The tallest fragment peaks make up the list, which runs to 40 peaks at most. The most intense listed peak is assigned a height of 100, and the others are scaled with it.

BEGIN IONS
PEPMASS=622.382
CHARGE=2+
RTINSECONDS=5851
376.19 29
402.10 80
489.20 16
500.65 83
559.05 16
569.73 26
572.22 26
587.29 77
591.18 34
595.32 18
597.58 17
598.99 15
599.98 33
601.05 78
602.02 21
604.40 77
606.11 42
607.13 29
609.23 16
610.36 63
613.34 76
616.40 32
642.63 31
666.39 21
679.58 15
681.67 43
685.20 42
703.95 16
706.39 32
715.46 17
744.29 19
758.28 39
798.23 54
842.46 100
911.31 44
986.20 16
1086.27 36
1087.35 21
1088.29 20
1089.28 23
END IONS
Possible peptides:
* [TMT6plex]-GDGLLLLGTR (0.99)
Elemental formula: C52[13C]4H99N14[15N]O16 | Cleavages seen: 5 of 9 | Source protein: Potassium voltage-gated channel subfamily KQT member 5 (Kcnq5, Q9JK45) | Position in protein: 56-65 | Organism: Mus musculus | Order not shown by the fragments: G1-D2, G3-L4, G8-R10
Matched peaks:
ion	m/z
b2	402.10
y5	559.05
b4	572.22
precursor-H2O++	613.34
b5	685.20
b6	798.23
y8	842.46
b7	911.31

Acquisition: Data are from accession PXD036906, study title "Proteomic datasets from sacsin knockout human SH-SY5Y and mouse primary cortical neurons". The specimen is from Mus musculus. For digestion, trypsin was used. Fragmentation technique: CID. Low-resolution MS/MS; allow 0.5 m/z on fragment masses.